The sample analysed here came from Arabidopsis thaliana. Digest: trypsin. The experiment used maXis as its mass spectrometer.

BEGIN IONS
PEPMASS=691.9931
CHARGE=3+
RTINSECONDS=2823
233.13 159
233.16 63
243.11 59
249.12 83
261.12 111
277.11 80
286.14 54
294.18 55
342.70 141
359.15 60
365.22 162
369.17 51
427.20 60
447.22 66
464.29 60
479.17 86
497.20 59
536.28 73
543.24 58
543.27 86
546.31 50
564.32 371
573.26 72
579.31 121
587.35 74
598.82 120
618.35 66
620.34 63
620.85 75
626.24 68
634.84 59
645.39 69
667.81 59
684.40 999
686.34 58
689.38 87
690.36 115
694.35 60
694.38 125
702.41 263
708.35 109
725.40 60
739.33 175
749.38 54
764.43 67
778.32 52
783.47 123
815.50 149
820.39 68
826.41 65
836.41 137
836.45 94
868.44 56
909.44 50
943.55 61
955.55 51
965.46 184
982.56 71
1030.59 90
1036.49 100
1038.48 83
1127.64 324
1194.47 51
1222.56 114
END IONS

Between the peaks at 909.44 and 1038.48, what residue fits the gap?
Gap: 129.04 | Match: glutamate (E) | Residue mass: 129.04

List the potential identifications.
FIDAYELGEAEQEDVAFK (99%)

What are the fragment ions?
a2 at 233.16 | internal-DVA at 286.14 | y2 at 294.18 | y3 at 365.22 | b4 at 447.22 | y4 at 464.29 | internal-DAYE at 479.17 | y5 at 579.31 | y6 at 708.35 | b6 at 739.33 | y7 at 836.41 | b8 at 909.44 | y8 at 965.46 | y9 at 1036.49 | b9 at 1038.48 | y11 at 1222.56

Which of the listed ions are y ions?
y2, y3, y4, y5, y6, y7, y8, y9 and y11.

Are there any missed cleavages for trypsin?
None present.

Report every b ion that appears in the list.
b4, b6, b8 and b9.